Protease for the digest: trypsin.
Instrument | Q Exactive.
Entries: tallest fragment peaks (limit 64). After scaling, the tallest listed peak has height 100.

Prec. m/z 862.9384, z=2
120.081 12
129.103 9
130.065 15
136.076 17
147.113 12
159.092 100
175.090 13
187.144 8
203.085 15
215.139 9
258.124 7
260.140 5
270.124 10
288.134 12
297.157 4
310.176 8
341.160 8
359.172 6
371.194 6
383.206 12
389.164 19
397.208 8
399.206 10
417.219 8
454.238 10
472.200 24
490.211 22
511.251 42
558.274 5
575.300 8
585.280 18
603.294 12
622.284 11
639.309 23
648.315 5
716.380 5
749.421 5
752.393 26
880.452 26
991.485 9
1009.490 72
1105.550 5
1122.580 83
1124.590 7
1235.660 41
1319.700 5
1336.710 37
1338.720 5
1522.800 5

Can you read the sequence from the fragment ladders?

Charge 2+ and m/z 862.9384 put the neutral mass of the precursor at 1723.862 Da.

y ladder, starting at 19.018 for water plus a proton, read from the C-terminus:
y1 147.113: +128.095 = K
y2 310.176: +163.063 = Y
y3 397.208: +87.032 = S
y? 511.251: +114.043 = tentatively N, or G + G
y? 639.309: +128.058 = Q
y? 752.393: +113.084 = L/I
y? 880.452: +128.059 = Q
y? 1009.490: +129.038 = E
y? 1122.580: +113.090 = L/I
y? 1235.660: +113.080 = L/I
y? 1336.710: +101.050 = T
y? 1522.800: +186.090 = W
Remaining mass between the last y ion and MH+: 202.07 = tentatively A + M, or C + V, or D + S, order unknown

Series: b; read from: N-terminus; start: a proton (1.007):
b2 203.085: +202.078 = tentatively A + M, or C + V, or D + S, or T + T, order unknown
b3 389.164: +186.079 = W
b4 490.211: +101.047 = T
b5 603.294: +113.083 = L/I
b6 716.380: +113.086 = L/I

That gives <202.078>WTLLEQLQ<114.043>SYK; these steps do not settle the rest. Each L may be isoleucine.

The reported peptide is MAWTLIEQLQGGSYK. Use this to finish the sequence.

202.078 Da is MA, whose residues add up to 202.078.
114.043 Da is GG, whose residues add up to 114.043.
The peptide's calculated mass is 1723.860 Da.

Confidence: 0.99
Labelled peaks:
m/z 147.113: y1
m/z 310.176: y2
m/z 397.208: y3
m/z 511.251: y5
m/z 639.309: y6
m/z 752.393: y7
m/z 880.452: y8
m/z 1009.490: y9
m/z 1122.580: y10
m/z 1235.660: y11
m/z 1336.710: y12
m/z 1522.800: y13
m/z 203.085: b2
m/z 389.164: b3
m/z 490.211: b4
m/z 603.294: b5
m/z 716.380: b6
m/z 129.103: y1-H2O
m/z 622.284: y6-NH3
m/z 991.485: y9-H2O
m/z 1105.550: y10-NH3
m/z 472.200: b4-H2O
m/z 585.280: b5-H2O
m/z 175.090: a2
m/z 575.300: a5
m/z 187.144: TL-CO internal
m/z 215.139: TL internal
m/z 258.124: AW internal
m/z 260.140: WT-CO internal
m/z 270.124: WT-H2O internal
m/z 288.134: WT internal
m/z 341.160: AWT-H2O internal
m/z 359.172: AWT internal
m/z 371.194: IEQ internal
m/z 136.076: imm Y
m/z 159.092: imm W